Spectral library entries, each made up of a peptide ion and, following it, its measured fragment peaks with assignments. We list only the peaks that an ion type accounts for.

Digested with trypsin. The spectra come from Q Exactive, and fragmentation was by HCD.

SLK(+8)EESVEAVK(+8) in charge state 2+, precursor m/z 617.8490
(102.056 13) = Imm-E
(137.117 100) = y1-H2O
(155.128 40) = y1
(173.129 29) = a2
(201.125 9) = b2
(517.790 17) = y9(2+)
(553.336 14) = y5
(769.419 8) = y7
(898.466 15) = y8
(1034.563 7) = y9
ID confidence: 99%

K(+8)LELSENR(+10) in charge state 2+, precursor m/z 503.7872
(102.055 27) = Imm-E
(185.127 48) = y1
(250.200 15) = b2
(299.170 25) = y2
(494.777 14) = p-H2O(2+)
(495.273 14) = p-NH3(2+)
(515.245 19) = y4
(628.329 40) = y5
(739.356 16) = y6-H2O
(757.373 100) = y6
(870.461 77) = y7
ID confidence: 99%

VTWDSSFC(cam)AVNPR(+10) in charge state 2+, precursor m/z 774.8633
(120.081 64) = Imm-F
(159.092 100) = Imm-W
(173.129 77) = a2
(185.128 30) = y1
(201.124 49) = b2
(282.180 63) = y2
(396.224 16) = y3
(726.355 43) = y6
(873.422 33) = y7
(960.453 32) = y8
(1047.479 47) = y9
(1162.505 47) = y10
(1348.610 18) = y11
ID confidence: 99%